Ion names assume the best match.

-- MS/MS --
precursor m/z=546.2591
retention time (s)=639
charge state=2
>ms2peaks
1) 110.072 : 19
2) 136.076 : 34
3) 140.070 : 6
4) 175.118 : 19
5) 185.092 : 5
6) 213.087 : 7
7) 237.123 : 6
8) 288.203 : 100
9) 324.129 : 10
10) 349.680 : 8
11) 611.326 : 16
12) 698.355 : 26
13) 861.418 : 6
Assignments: 110.072 is Imm-H | 136.076 is Imm-Y | 175.118 is y1 | 213.087 is b2-H2O | 288.203 is y2 | 324.129 is int HAD | 349.680 is y6^2+ | 611.326 is y5 | 698.355 is y6 | 861.418 is y7
Best hit: ETYSHADIR, probability 0.99
Modifications: none | Elemental formula: C46H70N14O17 | Calculated mass: 1090.5043 Da | Precursor mass error: -0.6 ppm | Share of listed intensity explained: 94% | Bond coverage: 5 of 8 | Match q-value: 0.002 | Neutral mass: 1090.504 Da | Order not shown by the fragments: E1-T2, H5-D7

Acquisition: The proteins were cleaved with trypsin. Measured on Q Exactive.